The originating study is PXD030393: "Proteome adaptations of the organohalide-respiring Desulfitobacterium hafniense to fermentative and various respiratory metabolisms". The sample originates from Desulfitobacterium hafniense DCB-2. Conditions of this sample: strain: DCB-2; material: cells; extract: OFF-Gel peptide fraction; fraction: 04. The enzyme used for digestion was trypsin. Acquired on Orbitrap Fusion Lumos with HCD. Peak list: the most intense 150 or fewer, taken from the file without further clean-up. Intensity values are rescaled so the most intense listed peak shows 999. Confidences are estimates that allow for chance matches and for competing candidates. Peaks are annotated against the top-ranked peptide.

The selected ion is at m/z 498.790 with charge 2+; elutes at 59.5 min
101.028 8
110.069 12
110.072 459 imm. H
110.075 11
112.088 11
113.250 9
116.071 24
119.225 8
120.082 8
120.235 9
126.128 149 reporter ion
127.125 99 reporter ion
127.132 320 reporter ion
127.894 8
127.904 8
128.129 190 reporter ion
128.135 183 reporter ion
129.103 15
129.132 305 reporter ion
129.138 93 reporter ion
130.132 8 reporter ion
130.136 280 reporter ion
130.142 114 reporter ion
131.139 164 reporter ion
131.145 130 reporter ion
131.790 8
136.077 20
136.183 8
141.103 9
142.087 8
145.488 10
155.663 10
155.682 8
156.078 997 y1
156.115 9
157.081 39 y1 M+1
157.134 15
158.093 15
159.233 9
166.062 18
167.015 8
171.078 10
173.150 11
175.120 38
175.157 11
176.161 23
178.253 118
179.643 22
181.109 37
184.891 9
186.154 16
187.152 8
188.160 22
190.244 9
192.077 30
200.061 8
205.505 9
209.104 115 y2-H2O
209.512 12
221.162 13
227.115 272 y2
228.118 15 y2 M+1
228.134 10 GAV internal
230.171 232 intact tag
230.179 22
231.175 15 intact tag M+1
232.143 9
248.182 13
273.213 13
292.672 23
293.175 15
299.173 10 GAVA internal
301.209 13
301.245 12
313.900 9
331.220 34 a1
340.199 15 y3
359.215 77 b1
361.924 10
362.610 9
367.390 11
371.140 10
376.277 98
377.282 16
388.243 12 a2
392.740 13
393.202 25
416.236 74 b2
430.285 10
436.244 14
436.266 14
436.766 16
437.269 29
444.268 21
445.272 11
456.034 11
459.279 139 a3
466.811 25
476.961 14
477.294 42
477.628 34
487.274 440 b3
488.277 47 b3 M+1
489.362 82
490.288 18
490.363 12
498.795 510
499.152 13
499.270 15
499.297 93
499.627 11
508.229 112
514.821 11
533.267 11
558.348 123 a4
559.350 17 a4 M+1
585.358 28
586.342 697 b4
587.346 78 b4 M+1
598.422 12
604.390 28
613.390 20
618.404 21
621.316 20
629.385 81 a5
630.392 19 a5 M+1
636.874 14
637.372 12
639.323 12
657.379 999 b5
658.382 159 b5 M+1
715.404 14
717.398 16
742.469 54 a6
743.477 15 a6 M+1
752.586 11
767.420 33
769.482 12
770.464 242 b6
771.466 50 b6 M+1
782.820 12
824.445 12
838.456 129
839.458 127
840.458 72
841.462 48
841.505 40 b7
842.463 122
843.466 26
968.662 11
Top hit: [TMT6plex]-EGAVAIAH [very high, 99%]
Backbone bonds with an ion: 7 of 7 | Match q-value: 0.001 | Taxon: Desulfitobacterium hafniense | Measured neutral mass: 995.565 Da | Peptide ends: one end was not made by the enzyme